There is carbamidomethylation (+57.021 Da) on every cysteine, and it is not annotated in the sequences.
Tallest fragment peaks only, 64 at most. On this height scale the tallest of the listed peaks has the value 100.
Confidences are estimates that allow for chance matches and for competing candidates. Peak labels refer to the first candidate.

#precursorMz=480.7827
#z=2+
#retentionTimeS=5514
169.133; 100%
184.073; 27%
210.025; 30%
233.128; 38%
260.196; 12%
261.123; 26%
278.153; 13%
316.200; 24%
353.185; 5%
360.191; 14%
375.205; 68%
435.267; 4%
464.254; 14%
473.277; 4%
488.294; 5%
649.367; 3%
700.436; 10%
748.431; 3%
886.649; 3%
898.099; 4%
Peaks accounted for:
375.205 → y3
233.128 → a2
261.123 → b2
360.191 → b3
278.153 → y2
700.436 → y6
488.294 → y4
473.277 → b4
Interpretation: PYVIIPMK - confident
Formula: C47H77N9O10S
Backbone bonds with an ion: 5 of 7
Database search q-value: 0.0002
Neutral mass: 959.551 Da
Peptide ends: one end was not made by the enzyme
Order not fixed by the main ion series: P1-Y2, M7-K8

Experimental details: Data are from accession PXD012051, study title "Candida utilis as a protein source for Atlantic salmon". Source species: Salmo salar. Sample conditions: material: blood plasma. Proteins were digested with trypsin. What were the spectra measured on? Q Exactive.